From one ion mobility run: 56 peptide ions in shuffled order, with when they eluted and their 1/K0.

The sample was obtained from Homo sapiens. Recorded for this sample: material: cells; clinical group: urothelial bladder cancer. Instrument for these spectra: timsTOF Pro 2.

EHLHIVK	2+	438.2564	8.0	0.768
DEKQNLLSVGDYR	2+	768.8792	24.3	0.983
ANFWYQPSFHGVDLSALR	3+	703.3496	37.7	0.904
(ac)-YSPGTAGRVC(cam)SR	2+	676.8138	13.9	0.934
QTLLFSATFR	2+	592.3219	34.5	0.867
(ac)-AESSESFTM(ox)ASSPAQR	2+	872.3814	19.4	1.065
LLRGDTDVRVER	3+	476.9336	11.3	0.772
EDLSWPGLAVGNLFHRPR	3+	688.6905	37.7	0.806
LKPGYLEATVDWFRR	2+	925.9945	34.2	1.145
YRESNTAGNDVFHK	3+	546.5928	9.4	0.805
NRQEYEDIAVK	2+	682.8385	13.1	0.915
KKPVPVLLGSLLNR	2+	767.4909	31.8	1.032
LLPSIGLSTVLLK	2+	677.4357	41.4	1.012
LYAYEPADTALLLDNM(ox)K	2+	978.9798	35.1	1.124
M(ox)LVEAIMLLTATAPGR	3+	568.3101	27.7	0.858
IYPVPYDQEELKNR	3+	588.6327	21.8	0.851
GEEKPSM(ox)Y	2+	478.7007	7.5	0.758
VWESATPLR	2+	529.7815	20.9	0.821
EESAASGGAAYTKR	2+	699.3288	6.7	0.950
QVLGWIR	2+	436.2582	30.3	0.766
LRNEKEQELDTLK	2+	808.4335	11.0	1.045
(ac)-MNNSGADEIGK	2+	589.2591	17.2	0.850
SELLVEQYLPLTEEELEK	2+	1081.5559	41.5	1.179
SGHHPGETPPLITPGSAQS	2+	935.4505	17.7	1.080
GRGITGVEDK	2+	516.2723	7.8	0.803
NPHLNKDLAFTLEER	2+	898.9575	24.7	1.080
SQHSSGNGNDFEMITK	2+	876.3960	17.0	1.035
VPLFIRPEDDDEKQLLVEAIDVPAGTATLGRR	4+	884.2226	37.8	1.051
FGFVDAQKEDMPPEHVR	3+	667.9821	22.4	0.908
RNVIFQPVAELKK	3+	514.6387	22.0	0.797
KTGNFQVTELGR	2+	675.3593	17.9	0.929
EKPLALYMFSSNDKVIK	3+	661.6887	31.2	0.948
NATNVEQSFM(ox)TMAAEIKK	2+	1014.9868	29.8	1.187
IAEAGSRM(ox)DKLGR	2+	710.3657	16.4	0.953
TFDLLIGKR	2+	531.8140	28.4	0.853
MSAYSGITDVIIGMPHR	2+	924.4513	35.6	1.171
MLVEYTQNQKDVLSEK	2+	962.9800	21.8	1.143
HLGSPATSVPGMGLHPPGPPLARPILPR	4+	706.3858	30.9	0.971
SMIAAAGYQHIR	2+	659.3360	17.5	0.957
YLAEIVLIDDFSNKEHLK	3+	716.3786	36.3	0.935
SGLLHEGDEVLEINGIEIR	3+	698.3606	35.3	0.941
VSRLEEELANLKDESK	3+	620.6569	26.6	0.861
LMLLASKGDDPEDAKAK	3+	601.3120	17.7	0.858
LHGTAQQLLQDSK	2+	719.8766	15.7	0.954
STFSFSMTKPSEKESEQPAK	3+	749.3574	18.6	0.932
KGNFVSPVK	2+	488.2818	10.9	0.764
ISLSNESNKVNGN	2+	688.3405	12.7	0.908
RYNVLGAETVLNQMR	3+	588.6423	31.2	0.856
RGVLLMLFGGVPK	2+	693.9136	38.9	0.985
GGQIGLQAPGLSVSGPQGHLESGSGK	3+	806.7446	26.6	0.931
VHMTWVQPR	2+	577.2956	18.5	0.875
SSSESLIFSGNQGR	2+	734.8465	22.8	0.955
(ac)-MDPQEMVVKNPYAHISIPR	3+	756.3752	34.7	0.955
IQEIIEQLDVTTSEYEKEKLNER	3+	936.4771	33.0	1.050
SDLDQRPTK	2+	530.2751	6.2	0.809
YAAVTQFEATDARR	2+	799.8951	17.8	1.056